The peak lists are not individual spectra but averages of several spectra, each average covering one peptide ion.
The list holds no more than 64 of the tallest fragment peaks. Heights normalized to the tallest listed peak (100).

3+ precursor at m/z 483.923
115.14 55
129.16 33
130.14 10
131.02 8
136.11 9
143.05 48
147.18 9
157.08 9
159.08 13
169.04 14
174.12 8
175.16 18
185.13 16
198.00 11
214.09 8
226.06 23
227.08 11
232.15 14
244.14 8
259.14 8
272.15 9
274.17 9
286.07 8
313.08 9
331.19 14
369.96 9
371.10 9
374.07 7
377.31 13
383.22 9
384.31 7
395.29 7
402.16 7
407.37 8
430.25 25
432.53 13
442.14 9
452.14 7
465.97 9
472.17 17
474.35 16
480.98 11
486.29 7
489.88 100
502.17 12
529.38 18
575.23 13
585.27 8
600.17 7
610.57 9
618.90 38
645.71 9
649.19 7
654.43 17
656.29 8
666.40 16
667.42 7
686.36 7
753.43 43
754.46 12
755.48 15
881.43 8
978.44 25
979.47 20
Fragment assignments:
489.88	y9++
115.14	a2
143.05	b2
753.43	y7
618.90	y12++
430.25	y4
978.44	y9
175.16	y1
529.38	y5
654.43	y13++
472.17	b6
666.40	y6
331.19	y3
232.15	y2
575.23	y11++
377.31	y7++
754.46	y7 isotope
157.08	y1-H2O
214.09	b3
881.43	y8
667.42	y6 isotope
452.14	b10-H2O++
Peptide call: AAASGNPQSHVVVGR
Estimated probability: 0.99
PTMs: none
Chemical formula: C60H100N22O20
Share of listed intensity explained: 54%
Bonds covered: 12 of 14
Residues the ladder does not order: G5-N6

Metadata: The sample was sourced from Zea mays. Fragmentation = HCD. The fragment scans are low resolution (about ±0.5 m/z).